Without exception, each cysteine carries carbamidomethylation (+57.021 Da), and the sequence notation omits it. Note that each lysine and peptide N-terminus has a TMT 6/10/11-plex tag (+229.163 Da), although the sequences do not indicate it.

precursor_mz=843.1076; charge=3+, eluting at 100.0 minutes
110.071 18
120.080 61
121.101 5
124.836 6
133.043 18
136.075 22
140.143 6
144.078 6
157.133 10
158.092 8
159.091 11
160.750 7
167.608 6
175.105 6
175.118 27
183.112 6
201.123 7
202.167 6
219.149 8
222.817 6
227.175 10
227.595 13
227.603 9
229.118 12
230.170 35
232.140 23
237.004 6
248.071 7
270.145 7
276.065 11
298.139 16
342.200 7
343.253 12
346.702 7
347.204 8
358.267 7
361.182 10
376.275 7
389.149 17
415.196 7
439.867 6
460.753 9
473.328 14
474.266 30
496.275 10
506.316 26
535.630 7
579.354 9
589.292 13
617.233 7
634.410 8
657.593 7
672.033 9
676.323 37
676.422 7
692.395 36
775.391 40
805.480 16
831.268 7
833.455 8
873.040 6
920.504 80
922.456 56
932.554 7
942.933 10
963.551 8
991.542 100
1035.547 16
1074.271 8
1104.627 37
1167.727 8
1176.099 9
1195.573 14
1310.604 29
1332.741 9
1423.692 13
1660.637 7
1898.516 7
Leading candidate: LYWLDAILDCLFVSDLEGR, almost certain
Calculated mass: 2526.3031 Da
Precursor error: -0.9 ppm
Cleavages seen: 18 of 18
From protein: Low-density lipoprotein receptor-related protein 2 (Lrp2, A2ARV4)
Location: 3286-3304
Observed mass: 2526.301 Da
Identified fragments:
b6+ 991.542
b5+ 920.504
immonium F 120.080
y8+ 922.456
y7+ 775.391
b7+ 1104.627
y6+ 676.323
b3+ 692.395
intact tag 230.170
y4+ 474.266
y11+ 1310.604
y1+ 175.118
b2+ 506.316
y2+ 232.140
immonium Y 136.075
immonium C(cam) 133.043
int LDC 389.149
y9+ 1035.547
b4+ 805.480
y10+ 1195.573
y12+ 1423.692
y5+ 589.292
b1+ 343.253
int LD 229.118
int DC 276.065
immonium W 159.091
y3+ 361.182
int IL 227.175
b9+ 1332.741
y1-NH3+ 158.092
a6+ 963.551
int LD-CO 201.123
int ILD 342.200
int WLD 415.196
int DC-CO 248.071

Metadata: Organism: Mus musculus. Sample conditions: strain: C57BL/6N; sex: male and female mixed in TMT set. The protease here was trypsin. Acquisition: HCD on Orbitrap Exploris 240.